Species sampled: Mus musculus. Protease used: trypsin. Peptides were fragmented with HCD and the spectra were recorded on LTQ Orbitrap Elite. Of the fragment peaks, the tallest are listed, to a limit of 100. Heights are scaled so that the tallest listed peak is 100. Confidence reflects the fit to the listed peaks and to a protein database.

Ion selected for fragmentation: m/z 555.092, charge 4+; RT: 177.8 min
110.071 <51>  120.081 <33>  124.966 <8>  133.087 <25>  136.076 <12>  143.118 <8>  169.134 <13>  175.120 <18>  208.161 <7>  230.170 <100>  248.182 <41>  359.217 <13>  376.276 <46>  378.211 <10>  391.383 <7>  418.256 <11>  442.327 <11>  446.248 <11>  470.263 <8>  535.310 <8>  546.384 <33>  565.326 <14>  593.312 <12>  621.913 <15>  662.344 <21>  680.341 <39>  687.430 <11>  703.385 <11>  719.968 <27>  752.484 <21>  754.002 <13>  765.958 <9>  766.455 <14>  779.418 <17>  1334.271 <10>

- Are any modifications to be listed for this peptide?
  Yes, list a TMT 6/10/11-plex tag on the N-terminus and a TMT 6/10/11-plex tag on K17.

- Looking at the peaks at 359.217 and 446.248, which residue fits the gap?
  Observed difference: 87.031. Matching residue: serine (S). Residue mass: 87.032.

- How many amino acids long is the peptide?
  Peptide length = 17 residues.

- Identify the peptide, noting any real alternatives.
  [+229.1629]-ESFSVPVGLRGTVIGIK[+229.1629] (secure)

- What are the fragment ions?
  - 230.17: intact tag
- 376.28: y(1)
- 680.34: b(4)
- 546.38: y(3)
- 120.08: imm. F
- 719.97: y(12) 2+
- 662.34: b(4)-H2O
- 779.42: b(5)
- 621.91: y(10) 2+
- 565.33: a(3)
- 359.22: b(1)
- 593.31: b(3)
- 418.26: a(2)
- 446.25: b(2)

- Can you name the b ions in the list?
  b1, b2, b3, b4 and b5.